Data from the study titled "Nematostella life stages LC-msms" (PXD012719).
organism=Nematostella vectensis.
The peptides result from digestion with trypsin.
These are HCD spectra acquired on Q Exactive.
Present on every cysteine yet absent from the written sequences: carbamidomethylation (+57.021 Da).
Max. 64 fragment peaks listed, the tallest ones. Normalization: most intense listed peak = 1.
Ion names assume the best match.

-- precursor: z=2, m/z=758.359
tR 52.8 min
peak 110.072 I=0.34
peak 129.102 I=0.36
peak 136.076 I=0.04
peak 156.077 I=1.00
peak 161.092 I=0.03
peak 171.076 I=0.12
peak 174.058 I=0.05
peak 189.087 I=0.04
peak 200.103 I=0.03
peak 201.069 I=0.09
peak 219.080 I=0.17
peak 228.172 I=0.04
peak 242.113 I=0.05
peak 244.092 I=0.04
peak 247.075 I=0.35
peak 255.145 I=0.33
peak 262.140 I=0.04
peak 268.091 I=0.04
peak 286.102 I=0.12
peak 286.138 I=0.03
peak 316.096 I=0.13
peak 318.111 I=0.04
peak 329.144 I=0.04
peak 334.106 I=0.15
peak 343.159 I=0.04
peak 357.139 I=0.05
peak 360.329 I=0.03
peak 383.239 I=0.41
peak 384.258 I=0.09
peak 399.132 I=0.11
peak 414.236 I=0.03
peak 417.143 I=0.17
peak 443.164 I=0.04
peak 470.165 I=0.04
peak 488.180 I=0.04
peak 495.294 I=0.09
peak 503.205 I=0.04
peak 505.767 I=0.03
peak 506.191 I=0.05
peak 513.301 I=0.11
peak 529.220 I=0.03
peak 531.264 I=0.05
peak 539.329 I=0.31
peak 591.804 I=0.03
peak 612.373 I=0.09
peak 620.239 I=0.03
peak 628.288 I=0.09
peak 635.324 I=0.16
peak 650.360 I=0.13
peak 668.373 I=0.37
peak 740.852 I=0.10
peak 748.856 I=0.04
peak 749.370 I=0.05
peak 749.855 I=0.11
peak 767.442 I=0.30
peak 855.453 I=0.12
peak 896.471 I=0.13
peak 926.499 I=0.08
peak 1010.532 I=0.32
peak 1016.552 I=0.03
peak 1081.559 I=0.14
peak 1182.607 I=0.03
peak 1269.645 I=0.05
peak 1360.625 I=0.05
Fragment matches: [(156.077, "y1"), (255.145, "y2"), (383.239, "y3"), (539.329, "y5"), (668.373, "y6"), (767.442, "y7"), (1010.532, "y9"), (505.767, "y9²⁺"), (1081.559, "y10"), (1182.607, "y11"), (591.804, "y11²⁺"), (1269.645, "y12"), (635.324, "y12²⁺"), (247.075, "b2"), (334.106, "b3"), (506.191, "b5"), (620.239, "b6"), (1360.625, "b13"), (650.360, "y6-H2O"), (316.096, "b3-H2O"), (417.143, "b4-H2O"), (488.180, "b5-H2O"), (219.080, "a2"), (161.092, "int(ST-CO)"), (171.076, "int(ST-H2O)"), (189.087, "int(ST)"), (228.172, "int(VK)"), (244.092, "int(NE)"), (286.138, "int(VEG)"), (343.159, "int(NEV)"), (384.258, "int(GVKV)"), (414.236, "int(EGVK)"), (110.072, "imm H")]
Peptide: MDSTANEVEGVKVH
Confidence: 0.99
Alternative assignments: none in contention
Formula: C62H102N18O24S; Share of listed intensity explained: 70%; Organism: Nematostella vectensis; Neutral mass: 1514.703 Da; Order taken from the database: M1-D2, G10-V11